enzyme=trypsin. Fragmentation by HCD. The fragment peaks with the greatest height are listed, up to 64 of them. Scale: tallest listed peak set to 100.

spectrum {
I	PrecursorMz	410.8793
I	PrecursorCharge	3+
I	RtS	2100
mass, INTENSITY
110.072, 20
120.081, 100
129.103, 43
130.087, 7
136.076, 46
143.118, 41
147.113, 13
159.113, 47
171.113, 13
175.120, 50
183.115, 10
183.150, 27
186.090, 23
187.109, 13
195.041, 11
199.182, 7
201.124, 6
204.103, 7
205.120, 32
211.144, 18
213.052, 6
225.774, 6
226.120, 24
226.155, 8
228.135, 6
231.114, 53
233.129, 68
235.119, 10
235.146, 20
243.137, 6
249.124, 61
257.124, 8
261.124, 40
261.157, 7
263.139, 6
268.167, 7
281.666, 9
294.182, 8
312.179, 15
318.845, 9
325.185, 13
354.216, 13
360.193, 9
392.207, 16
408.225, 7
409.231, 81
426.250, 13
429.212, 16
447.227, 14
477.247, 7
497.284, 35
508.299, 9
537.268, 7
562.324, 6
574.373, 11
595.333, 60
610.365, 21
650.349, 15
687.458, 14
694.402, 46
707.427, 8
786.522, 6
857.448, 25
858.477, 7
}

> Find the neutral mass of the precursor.
1229.616 Da, which is the difference m/z − 1.00728 multiplied by 3.

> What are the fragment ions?
  110.072 imm(H)
  120.081 imm(F)
  136.076 imm(Y)
  159.113 internal VS-CO
  175.120 y1
  187.109 internal VS
  205.120 y3²⁺
  233.129 internal PY-CO
  235.119 internal PH
  235.146 internal YV-CO
  249.124 a2
  261.124 internal PY
  263.139 internal YV
  312.179 y2
  318.845 y8³⁺
  360.193 internal PYV
  392.207 y3-NH3
  409.231 y3
  447.227 internal PYVS
  508.299 y4
  595.333 y5
  694.402 y6

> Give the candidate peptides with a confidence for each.
EFPYVSVPHR (99%)